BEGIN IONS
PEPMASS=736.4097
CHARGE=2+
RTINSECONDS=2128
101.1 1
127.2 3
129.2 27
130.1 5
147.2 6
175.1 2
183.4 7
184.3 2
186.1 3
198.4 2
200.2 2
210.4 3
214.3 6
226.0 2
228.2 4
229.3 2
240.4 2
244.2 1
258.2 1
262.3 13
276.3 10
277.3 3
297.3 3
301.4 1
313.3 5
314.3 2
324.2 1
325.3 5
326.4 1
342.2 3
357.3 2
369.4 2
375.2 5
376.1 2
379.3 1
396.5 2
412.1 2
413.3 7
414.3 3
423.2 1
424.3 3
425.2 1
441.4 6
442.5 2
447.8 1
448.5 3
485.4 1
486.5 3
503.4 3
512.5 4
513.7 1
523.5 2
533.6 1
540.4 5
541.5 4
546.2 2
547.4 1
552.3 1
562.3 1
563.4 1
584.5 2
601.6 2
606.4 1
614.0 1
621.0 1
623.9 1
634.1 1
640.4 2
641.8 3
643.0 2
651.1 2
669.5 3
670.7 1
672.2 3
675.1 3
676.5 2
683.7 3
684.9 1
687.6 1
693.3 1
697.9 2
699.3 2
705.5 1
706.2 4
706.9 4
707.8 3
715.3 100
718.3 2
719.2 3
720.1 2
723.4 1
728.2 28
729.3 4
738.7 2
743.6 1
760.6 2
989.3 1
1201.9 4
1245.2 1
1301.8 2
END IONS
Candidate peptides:
1. KVNVVEQEK[+43.0058]IDK (highly likely)
PTMs: carbamylation on K9 | Calculated mass: 1470.8042 Da | Error: +0.4 ppm | Matched intensity: 25% | Bonds covered: 9 of 11 | Precursor neutral mass: 1470.805 Da
Ion assignments:
129.2,y1-H2O
147.2,y1
200.2,a2
210.4,b2-H2O
228.2,b2
262.3,y2
325.3,b3-NH3
342.2,b3
375.2,y3
413.3,a4
424.3,b4-NH3
441.4,b4
442.5,b4 M+1
512.5,a5
540.4,b5
546.2,y4
669.5,b6
670.7,b6 M+1

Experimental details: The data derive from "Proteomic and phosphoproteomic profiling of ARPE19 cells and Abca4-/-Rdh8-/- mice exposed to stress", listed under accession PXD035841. The study's record names Homo sapiens and Mus musculus. Sample details: genotype: Abca4-/-Rdh8-/- double knockout; material: retina. The digest was prepared with trypsin. MS instrument: Orbitrap Fusion Lumos | fragmentation: HCD. Fragment tolerance: 0.5 m/z.